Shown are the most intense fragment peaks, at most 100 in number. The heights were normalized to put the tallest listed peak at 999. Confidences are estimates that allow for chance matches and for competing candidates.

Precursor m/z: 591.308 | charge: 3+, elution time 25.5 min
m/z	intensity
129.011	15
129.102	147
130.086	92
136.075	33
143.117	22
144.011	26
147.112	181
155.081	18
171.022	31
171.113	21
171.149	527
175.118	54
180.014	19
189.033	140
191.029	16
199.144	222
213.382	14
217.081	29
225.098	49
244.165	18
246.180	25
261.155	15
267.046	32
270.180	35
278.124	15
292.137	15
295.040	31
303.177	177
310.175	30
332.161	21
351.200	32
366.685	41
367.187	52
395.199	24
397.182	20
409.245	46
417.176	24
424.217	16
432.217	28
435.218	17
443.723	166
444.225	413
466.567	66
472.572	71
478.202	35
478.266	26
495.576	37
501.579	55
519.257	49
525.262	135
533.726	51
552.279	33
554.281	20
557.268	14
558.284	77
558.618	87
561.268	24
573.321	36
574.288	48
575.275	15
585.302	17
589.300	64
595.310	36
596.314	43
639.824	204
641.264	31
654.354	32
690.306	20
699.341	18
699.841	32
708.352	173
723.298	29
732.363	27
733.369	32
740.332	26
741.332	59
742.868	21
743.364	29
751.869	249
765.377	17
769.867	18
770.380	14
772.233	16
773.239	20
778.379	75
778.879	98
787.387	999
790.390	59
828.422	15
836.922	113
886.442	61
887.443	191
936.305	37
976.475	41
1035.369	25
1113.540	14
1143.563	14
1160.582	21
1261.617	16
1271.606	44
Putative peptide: VVASHTAIFREEEQR
Reliability: 99%
Chemical formula: C76H122N24O25
Theoretical neutral mass: 1770.9013 Da
Bond coverage: 10 of 14
Peak identities:
y1 175.118
y2 303.177
y3 432.217
y5 690.306
y9²⁺ 589.300
y10²⁺ 639.824
y11²⁺ 708.352
y12²⁺ 751.869
y12³⁺ 501.579
y13²⁺ 787.387
y13³⁺ 525.262
y14²⁺ 836.922
y14³⁺ 558.284
b2 199.144
b3 270.180
y10-NH3 1261.617
y11-H2O²⁺ 699.341
y11-NH3²⁺ 699.841
y12-H2O²⁺ 742.868
y13-H2O²⁺ 778.379
y13-NH3²⁺ 778.879
b14-H2O²⁺ 790.390
a2 171.149
p-H2O³⁺ 585.302
internal-VA-CO 143.117
internal-VA 171.113
internal-SH 225.098
internal-ASHT 397.182
y14³⁺+i 558.618
y12-H2O²⁺+i 743.364

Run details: Sampled organism(s): Maribacter sp. MAR_2009_72. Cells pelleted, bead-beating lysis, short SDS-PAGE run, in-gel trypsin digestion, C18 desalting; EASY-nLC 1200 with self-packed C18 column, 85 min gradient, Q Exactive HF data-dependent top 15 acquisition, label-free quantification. The sample: strain: MAR_2009_72 (DSM 29384); material: cells; medium: HaHa_100V with 0.3 g/L casamino acids; treatment: galactose; dose: 2 g/L; time: harvest at OD600 0.25. Proteins were subjected to digestion with trypsin. Data were collected with HCD fragmentation on Q Exactive HF.